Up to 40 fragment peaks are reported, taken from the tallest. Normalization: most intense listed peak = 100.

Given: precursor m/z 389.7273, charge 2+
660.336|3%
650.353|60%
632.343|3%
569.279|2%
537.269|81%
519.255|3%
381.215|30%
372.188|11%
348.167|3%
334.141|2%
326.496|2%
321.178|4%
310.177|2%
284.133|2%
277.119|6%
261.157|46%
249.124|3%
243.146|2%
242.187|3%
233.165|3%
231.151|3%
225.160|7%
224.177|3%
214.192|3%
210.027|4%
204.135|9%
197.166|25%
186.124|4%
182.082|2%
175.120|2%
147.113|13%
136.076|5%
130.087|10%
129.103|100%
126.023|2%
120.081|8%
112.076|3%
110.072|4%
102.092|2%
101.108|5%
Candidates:
  KIFEGGK (high, 98%)
Monoisotopic mass: 777.4385 Da
Precursor error: +2.0 ppm
Matched intensity: 85%
Bonds covered: 5 of 6
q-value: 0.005
Residues the ladder does not order: F3-E4
Fragment ions: 101.108 a1; 120.081 Imm-F; 129.103 y1-H2O; 130.087 y1-NH3; 147.113 y1; 186.124 y2-H2O; 204.135 y2; 214.192 a2; 224.177 b2-H2O; 225.160 b2-NH3; 242.187 b2; 243.146 y3-H2O; 249.124 FE-CO internal; 261.157 y3; 277.119 FE internal; 334.141 FEG internal; 372.188 y4-H2O; 381.215 p-NH3++; 519.255 y5-H2O; 537.269 y5; 632.343 b6; 650.353 y6

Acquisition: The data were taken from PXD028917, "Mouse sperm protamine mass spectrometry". The sample was obtained from Mus musculus. Sample conditions: material: sperm; extract: acid-extracted protein, gel band of protamine 1 and 2. The proteins underwent trypsin digestion. The peptides were measured on Q Exactive.